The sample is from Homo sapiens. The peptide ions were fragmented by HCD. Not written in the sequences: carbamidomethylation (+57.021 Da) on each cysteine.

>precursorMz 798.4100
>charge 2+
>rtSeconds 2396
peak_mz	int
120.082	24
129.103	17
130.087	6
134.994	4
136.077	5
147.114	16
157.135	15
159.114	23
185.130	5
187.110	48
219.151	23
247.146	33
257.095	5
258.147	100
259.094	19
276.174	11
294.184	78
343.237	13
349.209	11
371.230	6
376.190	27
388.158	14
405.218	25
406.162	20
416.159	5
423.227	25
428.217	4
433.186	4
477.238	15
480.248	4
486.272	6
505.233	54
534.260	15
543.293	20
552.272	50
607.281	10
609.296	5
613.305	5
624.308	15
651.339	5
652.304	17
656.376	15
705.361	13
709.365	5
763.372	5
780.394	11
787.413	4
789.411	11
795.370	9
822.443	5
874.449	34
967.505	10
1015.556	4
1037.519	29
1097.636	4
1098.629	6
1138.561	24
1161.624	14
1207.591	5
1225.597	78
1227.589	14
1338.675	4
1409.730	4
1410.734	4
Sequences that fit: {"SVAISTYSMLGHTTK": "90%"}
Theoretical neutral mass: 1594.8025 Da | Error: +1.8 ppm | Bond coverage: 12 of 14 | Source protein: General transcription and DNA repair factor IIH helicase/translocase subunit XPB (ERCC3, P19447) | Precursor neutral mass: 1594.805 Da | Order not shown by the fragments: S1-V2
Fragment assignments: y_1-H2O = 129.103, y_1-NH3 = 130.087, immonium Y = 136.077, y_1 = 147.114, internal AI-CO = 157.135, a_2 = 159.114, internal AI = 185.130, b_2 = 187.110, b_3 = 258.147, a_4 = 343.237, y_3 = 349.209, b_4 = 371.230, y_4 = 486.272, y_5 = 543.293, y_11²⁺ = 613.305, b_12²⁺ = 624.308, y_6 = 656.376, y_13²⁺ = 705.361, y_7 = 787.413, prec-H2O²⁺ = 789.411, y_8 = 874.449, y_9 = 1037.519, y_10 = 1138.561, y_11-H2O = 1207.591, y_11 = 1225.597, y_12 = 1338.675, y_13 = 1409.730, y_13 M+1 = 1410.734